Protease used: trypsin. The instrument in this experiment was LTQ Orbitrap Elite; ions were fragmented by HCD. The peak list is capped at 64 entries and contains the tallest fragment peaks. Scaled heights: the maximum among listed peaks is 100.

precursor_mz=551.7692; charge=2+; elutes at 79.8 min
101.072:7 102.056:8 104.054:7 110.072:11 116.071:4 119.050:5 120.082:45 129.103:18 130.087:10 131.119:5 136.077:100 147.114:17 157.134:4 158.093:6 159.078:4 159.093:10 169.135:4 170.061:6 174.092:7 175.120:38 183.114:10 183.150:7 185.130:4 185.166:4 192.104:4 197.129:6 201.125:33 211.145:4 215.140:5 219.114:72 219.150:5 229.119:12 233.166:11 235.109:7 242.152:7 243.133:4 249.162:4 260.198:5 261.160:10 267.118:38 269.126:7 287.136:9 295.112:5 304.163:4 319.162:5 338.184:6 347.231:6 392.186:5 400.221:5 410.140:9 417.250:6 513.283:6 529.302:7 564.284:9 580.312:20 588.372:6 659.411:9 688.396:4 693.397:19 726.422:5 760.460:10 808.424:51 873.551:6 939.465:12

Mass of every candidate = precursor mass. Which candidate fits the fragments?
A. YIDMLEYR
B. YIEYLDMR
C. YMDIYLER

YMDIYLER, labeled C. b and y ions matched in the spectrum: 5 for A, 2 for B and 9 for C.

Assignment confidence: very high
Labelled peaks: 102.06 -> imm. E, 104.05 -> imm. M, 136.08 -> imm. Y, 158.09 -> y1-NH3, 175.12 -> y1, 215.14 -> internal-LE-CO, 243.13 -> internal-LE, 267.12 -> a2, 287.14 -> y2-NH3, 295.11 -> b2, 304.16 -> y2, 392.19 -> internal-DIY, 400.22 -> y3-NH3, 410.14 -> b3, 417.25 -> y3, 580.31 -> y4, 693.40 -> y5, 808.42 -> y6, 939.47 -> y7
Probably co-isolated: EVLTAIQSLK, 2+, precursor 551.33. Ions: 147.11 -> y1, 229.12 -> b2, 260.20 -> y2, 347.23 -> y3, 588.37 -> y5, 659.41 -> y6, 760.46 -> y7, 873.55 -> y8